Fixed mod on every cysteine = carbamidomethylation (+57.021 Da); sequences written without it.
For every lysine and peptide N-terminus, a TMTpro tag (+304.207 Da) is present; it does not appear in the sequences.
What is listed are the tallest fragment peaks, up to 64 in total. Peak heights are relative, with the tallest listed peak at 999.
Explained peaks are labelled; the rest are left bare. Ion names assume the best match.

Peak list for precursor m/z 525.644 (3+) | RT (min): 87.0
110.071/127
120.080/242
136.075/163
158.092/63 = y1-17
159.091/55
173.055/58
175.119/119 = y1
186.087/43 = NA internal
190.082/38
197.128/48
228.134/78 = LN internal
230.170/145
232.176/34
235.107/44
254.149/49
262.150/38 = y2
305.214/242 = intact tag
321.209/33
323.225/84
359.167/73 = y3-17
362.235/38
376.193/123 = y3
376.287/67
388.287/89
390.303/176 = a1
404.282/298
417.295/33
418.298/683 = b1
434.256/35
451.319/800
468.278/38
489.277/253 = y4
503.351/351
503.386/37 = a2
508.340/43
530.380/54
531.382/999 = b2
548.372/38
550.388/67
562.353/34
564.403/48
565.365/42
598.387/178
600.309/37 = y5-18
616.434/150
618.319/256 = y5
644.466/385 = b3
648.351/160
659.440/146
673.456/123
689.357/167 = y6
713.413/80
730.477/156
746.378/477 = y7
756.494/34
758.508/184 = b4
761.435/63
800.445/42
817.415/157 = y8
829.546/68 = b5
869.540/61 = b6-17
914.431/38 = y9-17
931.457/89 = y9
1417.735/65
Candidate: ILLNAGAEINSR 99%
PTMs: only the fixed ones | Monoisotopic mass: 1573.9112 Da | Bond coverage: 11 of 11 | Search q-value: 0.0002 | Order not fixed by the main ion series: none

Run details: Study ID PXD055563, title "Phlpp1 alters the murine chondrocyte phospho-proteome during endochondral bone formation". Sample from Mus musculus. Recorded for this sample: material: chondrocytes; extract: total protein (unenriched); fraction: 02. Enzymatic digestion was performed using trypsin. The mass spectrometer was Orbitrap Fusion Lumos.